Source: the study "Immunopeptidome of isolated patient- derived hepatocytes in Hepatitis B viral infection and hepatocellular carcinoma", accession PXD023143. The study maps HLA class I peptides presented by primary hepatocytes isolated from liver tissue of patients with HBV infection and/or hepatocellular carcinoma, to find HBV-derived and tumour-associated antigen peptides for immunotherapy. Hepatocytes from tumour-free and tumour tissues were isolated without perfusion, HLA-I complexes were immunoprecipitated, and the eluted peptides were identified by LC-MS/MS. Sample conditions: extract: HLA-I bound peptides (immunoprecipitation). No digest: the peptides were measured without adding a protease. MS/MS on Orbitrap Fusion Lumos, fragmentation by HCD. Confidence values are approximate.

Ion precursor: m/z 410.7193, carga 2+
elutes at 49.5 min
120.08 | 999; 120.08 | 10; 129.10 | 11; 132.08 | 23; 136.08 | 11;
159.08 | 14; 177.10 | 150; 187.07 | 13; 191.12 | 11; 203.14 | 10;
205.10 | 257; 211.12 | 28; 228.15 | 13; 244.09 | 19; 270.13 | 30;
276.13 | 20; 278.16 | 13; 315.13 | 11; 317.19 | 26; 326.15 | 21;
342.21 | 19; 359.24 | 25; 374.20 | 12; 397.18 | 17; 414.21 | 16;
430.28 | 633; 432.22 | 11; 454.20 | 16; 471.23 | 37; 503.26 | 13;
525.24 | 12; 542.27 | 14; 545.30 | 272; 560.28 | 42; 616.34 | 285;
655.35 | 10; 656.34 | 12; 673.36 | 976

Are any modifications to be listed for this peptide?
No reportable modification.

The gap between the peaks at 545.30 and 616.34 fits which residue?
gap=71.04; residue=alanine (A); residue mass=71.04

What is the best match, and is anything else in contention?
* FGADARAL - 0.99

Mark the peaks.
120.08 is immonium F, 159.08 is int AD-28, 177.10 is a2, 187.07 is int AD, 203.14 is y2, 205.10 is b2, 228.15 is int AR, 244.09 is int GAD, 276.13 is b3, 315.13 is int GADA, 342.21 is y3-17, 359.24 is y3, 414.21 is int ADAR, 430.28 is y4, 545.30 is y5, 616.34 is y6, 655.35 is y7-18, 656.34 is y7-17, 673.36 is y7

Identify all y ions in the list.
y2, y3, y4, y5, y6 and y7.

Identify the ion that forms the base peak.
That's immonium F at m/z 120.08, in other words the immonium ion of phenylalanine.